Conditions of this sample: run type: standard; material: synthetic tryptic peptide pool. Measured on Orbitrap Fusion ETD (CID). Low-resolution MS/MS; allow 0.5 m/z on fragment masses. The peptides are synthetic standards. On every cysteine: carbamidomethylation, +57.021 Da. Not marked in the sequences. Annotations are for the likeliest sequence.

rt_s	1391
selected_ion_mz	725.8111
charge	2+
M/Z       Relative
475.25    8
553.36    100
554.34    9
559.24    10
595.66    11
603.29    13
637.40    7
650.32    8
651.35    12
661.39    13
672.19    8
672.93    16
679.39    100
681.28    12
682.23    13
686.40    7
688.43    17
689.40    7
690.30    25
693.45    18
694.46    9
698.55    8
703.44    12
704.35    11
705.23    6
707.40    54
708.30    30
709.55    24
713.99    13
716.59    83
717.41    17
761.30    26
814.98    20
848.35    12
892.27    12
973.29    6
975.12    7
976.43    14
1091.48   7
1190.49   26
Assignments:
mz,ion
475.25,y5
559.24,b5
603.29,y6
672.19,b6-H2O
686.40,y7-H2O
690.30,b6
704.35,y7
705.23,y7 isotope
716.59,parent-H2O++
761.30,y8
848.35,b8
892.27,y9
976.43,b9
1091.48,b10
1190.49,b11
Putative IDs: {"TVQDDMGTQDVGQG": 0.99}
Mods: none | Molecular formula: C56H91N17O26S | Theoretical neutral mass: 1449.6042 Da | Mass error: +2.4 ppm | Matched intensity: 33% | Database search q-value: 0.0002 | Peptide ends: one end was not made by the enzyme